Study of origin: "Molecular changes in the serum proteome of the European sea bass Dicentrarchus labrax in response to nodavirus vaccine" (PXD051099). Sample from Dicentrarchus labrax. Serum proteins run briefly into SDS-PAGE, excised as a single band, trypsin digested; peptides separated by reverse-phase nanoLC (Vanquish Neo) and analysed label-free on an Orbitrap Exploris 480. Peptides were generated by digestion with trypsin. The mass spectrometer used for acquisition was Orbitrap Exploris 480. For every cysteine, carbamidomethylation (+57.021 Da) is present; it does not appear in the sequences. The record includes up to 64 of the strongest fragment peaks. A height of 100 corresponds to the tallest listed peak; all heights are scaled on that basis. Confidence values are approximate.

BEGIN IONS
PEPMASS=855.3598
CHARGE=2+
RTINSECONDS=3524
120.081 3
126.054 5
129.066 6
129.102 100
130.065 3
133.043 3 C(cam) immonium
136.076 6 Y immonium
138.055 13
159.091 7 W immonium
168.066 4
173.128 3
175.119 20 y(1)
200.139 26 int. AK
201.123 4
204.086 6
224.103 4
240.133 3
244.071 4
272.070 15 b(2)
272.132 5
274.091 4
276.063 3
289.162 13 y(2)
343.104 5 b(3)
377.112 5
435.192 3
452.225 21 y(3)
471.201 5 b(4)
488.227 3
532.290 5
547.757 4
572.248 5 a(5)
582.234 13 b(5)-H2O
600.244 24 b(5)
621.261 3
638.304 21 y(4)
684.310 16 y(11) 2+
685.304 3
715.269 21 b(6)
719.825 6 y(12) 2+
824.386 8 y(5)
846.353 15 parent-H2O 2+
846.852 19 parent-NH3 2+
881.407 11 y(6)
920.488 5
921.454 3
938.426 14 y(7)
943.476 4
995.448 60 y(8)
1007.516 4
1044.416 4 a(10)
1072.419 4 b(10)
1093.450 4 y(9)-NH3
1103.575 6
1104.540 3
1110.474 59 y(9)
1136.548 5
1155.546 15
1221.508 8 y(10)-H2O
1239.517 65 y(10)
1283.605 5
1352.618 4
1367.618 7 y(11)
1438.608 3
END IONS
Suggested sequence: [Gln->pyro-Glu]-QCAKEDGGGWWYNR
Confidence: firm
Modifications: cyclisation to pyroglutamate on the N-terminus
Elemental formula: C75H100N22O23S
Theoretical neutral mass: 1708.7052 Da
Precursor error: -0.1 ppm
Explained intensity: 67%
Backbone bonds with an ion: 12 of 13
Protein match: Fibrinogen beta chain (fgb, A0A8C4DSN1)
Residues: 425-438
Taxon: Dicentrarchus labrax
Precursor neutral mass: 1708.705 Da
Stretches of unproven order: Q1-C2